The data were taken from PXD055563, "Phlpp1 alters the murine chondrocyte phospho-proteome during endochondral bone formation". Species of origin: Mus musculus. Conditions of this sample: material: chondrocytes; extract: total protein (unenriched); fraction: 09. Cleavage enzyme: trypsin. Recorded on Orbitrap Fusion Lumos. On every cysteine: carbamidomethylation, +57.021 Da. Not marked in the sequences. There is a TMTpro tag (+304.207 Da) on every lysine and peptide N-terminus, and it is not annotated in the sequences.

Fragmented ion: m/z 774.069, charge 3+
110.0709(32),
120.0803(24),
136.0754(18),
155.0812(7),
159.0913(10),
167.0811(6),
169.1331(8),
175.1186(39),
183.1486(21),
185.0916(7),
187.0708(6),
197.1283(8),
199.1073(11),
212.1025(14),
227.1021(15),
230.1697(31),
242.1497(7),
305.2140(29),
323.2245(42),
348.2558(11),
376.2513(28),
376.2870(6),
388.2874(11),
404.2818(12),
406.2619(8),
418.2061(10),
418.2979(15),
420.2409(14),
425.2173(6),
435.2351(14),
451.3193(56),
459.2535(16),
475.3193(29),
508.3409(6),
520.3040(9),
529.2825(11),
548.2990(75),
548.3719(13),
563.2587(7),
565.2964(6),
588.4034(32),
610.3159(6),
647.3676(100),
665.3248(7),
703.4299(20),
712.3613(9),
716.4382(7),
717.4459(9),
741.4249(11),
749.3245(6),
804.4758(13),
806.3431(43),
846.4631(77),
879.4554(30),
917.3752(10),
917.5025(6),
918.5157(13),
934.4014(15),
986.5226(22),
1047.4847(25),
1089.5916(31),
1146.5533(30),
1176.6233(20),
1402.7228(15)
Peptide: N[+0.9840]GAVQAASAVVLQGGEEMQR (firm, 99%)
Mods: deamidation on N1; Molecular formula: C90[13C]7H163N27[15N]2O34S; Monoisotopic mass: 2319.1813 Da; Explained intensity: 42%; Bond coverage: 12 of 19; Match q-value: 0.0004; Protein: Xaa-Pro dipeptidase (Pepd, Q11136); Protein positions: 37-56; Taxon: Mus musculus; Residues whose order the peaks leave open: G2-A3, Q5-A6, S8-V10, G15-E16, E17-Q19
Labelled peaks: 175.1186 y1, 305.2140 tag ion, 420.2409 b1, 459.2535 b2-H2O, 520.3040 a3, 548.2990 b3, 563.2587 y4, 647.3676 b4, 749.3245 y6, 806.3431 y7, 846.4631 b6, 917.3752 y8-NH3, 917.5025 b7, 934.4014 y8, 986.5226 b8-H2O, 1047.4847 y9, 1146.5533 y10